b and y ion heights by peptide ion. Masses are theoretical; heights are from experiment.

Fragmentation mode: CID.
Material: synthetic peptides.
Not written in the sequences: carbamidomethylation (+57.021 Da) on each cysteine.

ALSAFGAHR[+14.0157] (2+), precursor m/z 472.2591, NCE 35
185.128 130 = b2,
189.135 90 = y1,
227.630 20 = y4^2,
272.160 80 = b3,
301.164 160 = y5^2,
326.194 100 = y2,
336.682 100 = y6^2,
343.198 50 = b4,
378.195 10 = b8^2,
380.198 999 = y7^2,
397.231 90 = y3,
436.741 130 = y8^2,
454.252 719 = y4,
490.266 70 = b5,
547.287 10 = b6,
601.320 589 = y5,
618.325 20 = b7,
672.358 170 = y6,
755.383 60 = b8,
759.390 480 = y7

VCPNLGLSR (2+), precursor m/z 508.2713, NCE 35
260.106 310 = b2,
378.722 60 = y7^2,
432.257 30 = y4,
458.737 50 = y8^2,
584.286 20 = b5,
756.436 999 = y7

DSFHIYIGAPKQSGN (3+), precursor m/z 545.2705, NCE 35
244.100 10 = b4^2,
277.114 20 = y3,
315.664 509 = y6^2,
351.182 40 = y7^2,
379.693 70 = y8^2,
382.174 10 = b6^2,
436.235 30 = y9^2,
438.716 90 = b7^2,
467.227 70 = b8^2,
502.745 999 = b9^2,
533.268 80 = y5,
630.321 939 = y6,
679.349 110 = b12^2,
701.358 20 = y7,
716.373 10 = y13^2,
722.865 80 = b13^2,
751.375 559 = b14^2,
758.379 100 = y8,
759.889 30 = y14^2,
763.341 60 = b6,
876.425 100 = b7,
933.446 70 = b8,
1004.484 190 = b9

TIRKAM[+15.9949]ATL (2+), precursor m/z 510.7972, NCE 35
215.139 285 = b2,
233.150 285 = y2,
371.240 285 = b3,
394.726 428 = b7^2,
445.250 999 = b8^2,
499.335 143 = b4,
570.372 285 = b5,
717.408 285 = b6,
788.445 285 = b7,
806.455 143 = y7

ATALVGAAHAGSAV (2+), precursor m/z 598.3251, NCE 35
189.123 20 = y2,
244.129 20 = b3,
276.155 20 = y3,
333.177 10 = y4,
357.213 150 = b4,
404.214 50 = y5,
456.282 340 = b5,
460.751 30 = b11^2,
476.764 30 = y11^2,
504.267 130 = b12^2,
512.283 40 = y12^2,
513.303 70 = b6,
539.786 340 = b13^2,
541.273 150 = y6,
584.340 80 = b7,
612.310 170 = y7,
655.377 80 = b8,
683.347 150 = y8,
740.369 999 = y9,
792.436 100 = b9,
839.437 310 = y10,
863.473 50 = b10,
920.495 80 = b11,
952.521 40 = y11,
1007.527 140 = b12,
1023.558 30 = y12,
1078.564 50 = b13

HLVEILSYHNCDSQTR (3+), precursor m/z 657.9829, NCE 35
251.150 160 = b2,
276.167 20 = y2,
350.219 30 = b3,
383.661 20 = y6^2,
396.734 20 = b7^2,
404.225 30 = y3,
440.683 20 = y7^2,
479.261 40 = b4,
491.257 120 = y4,
509.212 110 = y8^2,
546.795 50 = b9^2,
590.744 70 = y9^2,
592.345 100 = b5,
603.817 290 = b10^2,
606.284 50 = y5,
634.260 130 = y10^2,
690.802 70 = y11^2,
705.429 40 = b6,
741.346 100 = b12^2,
747.344 120 = y12^2,
766.315 110 = y6,
784.862 20 = b13^2,
792.461 50 = b7,
811.865 130 = y13^2,
848.891 30 = b14^2,
861.399 999 = y14^2,
880.358 160 = y7,
899.415 20 = b15^2,
917.941 310 = y15^2,
955.525 50 = b8,
1017.417 70 = y8,
1180.480 10 = y9,
1267.512 20 = y10

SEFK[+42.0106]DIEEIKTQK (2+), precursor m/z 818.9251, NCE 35
275.171 20 = y2,
364.150 40 = b3,
376.219 280 = y3,
504.314 330 = y4,
534.256 120 = b4,
552.301 10 = y9^2,
617.398 240 = y5,
631.319 110 = b10^2,
637.354 230 = y10^2,
649.283 230 = b5,
710.888 999 = y11^2,
745.872 30 = b12^2,
746.441 290 = y6,
762.367 130 = b6,
775.409 40 = y12^2,
875.483 490 = y7,
891.409 110 = b7,
988.567 509 = y8,
1020.452 210 = b8,
1103.594 719 = y9,
1133.536 250 = b9,
1261.631 40 = b10,
1273.700 160 = y10,
1362.679 110 = b11,
1420.768 50 = y11,
1490.737 100 = b12

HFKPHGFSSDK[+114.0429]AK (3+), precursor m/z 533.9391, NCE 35
218.150 50 = y2,
230.648 20 = y3^2,
285.135 290 = b2,
324.174 559 = b5^2,
352.685 140 = b6^2,
375.193 30 = y6^2,
413.230 90 = b3,
426.219 320 = b7^2,
448.727 40 = y7^2,
460.288 290 = y3,
469.735 230 = b8^2,
477.238 200 = y8^2,
510.282 230 = b4,
513.251 210 = b9^2,
545.767 150 = y9^2,
570.765 380 = b10^2,
575.315 130 = y4,
594.294 280 = y10^2,
647.341 250 = b5,
658.341 500 = y11^2,
662.347 220 = y5,
691.834 220 = b11^2,
704.363 30 = b6,
727.352 300 = b12^2,
731.875 999 = y12^2,
749.379 380 = y6,
851.431 10 = b7,
896.447 130 = y7,
953.469 310 = y8,
1090.528 20 = y9,
1187.580 50 = y10

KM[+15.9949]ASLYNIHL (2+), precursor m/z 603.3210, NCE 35
269.161 220 = y2,
276.138 20 = b2,
330.179 10 = y5^2,
382.245 30 = y3,
412.702 20 = b7^2,
469.244 20 = b8^2,
496.288 60 = y4,
537.774 999 = b9^2,
539.273 100 = y9^2,
547.291 110 = b5,
659.351 100 = y5,
710.354 40 = b6,
772.435 30 = y6,
824.397 60 = b7,
859.467 80 = y7,
930.504 160 = y8,
937.481 470 = b8,
1077.540 250 = y9

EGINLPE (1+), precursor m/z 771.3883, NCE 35
245.113 100 = y2,
300.155 30 = b3,
358.197 40 = y3,
414.198 160 = b4,
472.240 20 = y4,
527.282 999 = b5,
624.335 150 = b6,
642.346 70 = y6

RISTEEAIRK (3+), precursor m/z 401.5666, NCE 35
147.113 120 = y1,
208.653 60 = y3^2,
244.171 689 = y4^2,
270.192 180 = b2,
294.161 20 = b5^2,
303.214 250 = y2,
308.692 400 = y5^2,
357.224 290 = b3,
358.682 220 = b6^2,
373.214 110 = y6^2,
394.201 20 = b7^2,
416.298 609 = y3,
423.738 60 = y7^2,
450.743 20 = b8^2,
458.272 629 = b4,
467.254 40 = y8^2,
487.335 999 = y4,
523.796 50 = y9^2,
528.793 649 = b9^2,
587.315 949 = b5,
616.378 569 = y5,
716.357 380 = b6,
745.420 40 = y6,
787.394 50 = b7